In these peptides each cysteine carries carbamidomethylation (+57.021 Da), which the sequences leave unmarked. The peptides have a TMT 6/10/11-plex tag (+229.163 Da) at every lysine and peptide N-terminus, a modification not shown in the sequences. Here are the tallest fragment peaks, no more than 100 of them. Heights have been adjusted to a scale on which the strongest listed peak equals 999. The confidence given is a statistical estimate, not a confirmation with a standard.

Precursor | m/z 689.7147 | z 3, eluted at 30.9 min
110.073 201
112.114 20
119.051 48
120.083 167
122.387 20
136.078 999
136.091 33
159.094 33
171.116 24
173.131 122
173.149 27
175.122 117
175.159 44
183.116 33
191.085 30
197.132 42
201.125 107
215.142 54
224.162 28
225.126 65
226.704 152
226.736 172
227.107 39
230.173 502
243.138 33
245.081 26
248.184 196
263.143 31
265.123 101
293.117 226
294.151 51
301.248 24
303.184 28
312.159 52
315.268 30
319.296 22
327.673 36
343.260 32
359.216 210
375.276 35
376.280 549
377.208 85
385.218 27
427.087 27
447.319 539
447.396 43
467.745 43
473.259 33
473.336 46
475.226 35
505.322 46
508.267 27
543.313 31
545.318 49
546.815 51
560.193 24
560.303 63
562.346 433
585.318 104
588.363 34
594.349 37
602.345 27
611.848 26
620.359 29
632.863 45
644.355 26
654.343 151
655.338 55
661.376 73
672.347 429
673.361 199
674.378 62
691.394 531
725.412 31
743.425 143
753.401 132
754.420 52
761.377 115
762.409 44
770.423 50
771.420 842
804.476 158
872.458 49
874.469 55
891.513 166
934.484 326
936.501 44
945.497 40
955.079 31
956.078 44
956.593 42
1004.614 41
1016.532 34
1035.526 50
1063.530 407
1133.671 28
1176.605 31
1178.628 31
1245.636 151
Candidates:
* EPESVYELSIEDAK | 99%
Formula: C86[13C]8H149N17[15N]2O32
Explained intensity: 72%
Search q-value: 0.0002
Protein match: Probable glutathione peroxidase 8 (GPX8, Q8LBU2)
Species: Arabidopsis thaliana
Fragment matches: 136.078: immonium Y, 173.131: int(LS-CO), 183.116: int(LS-H2O), 201.125: int(LS), 215.142: int(EL-CO), 224.162: y(2)++, 225.126: int(EL-H2O), 227.107: int(PE), 230.173: cleaved tag, 243.138: int(EL), 245.081: int(ED), 263.143: int(VY), 265.123: int(YE-CO), 293.117: int(YE), 359.216: b(1)+, 376.280: y(1)+, 447.319: y(2)+, 545.318: y(3)-NH3+, 562.346: y(3)+, 585.318: b(3)+, 644.355: a(4)+, 654.343: b(4)-H2O+, 655.338: b(4)-H2O+ M+1, 672.347: b(4)+, 673.361: b(4)+ M+1, 691.394: y(4)+, 743.425: a(5)+, 753.401: b(5)-H2O+, 771.420: b(5)+, 804.476: y(5)+, 874.469: y(6)-NH3+, 891.513: y(6)+, 934.484: b(6)+, 1035.526: a(7)+, 1063.530: b(7)+, 1176.605: b(8)+, 1245.636: b(9)-H2O+

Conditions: This sample is of Arabidopsis thaliana origin. Experimental condition: material: whole seedlings. Protease used: trypsin. How were the spectra acquired? On Q Exactive, using HCD.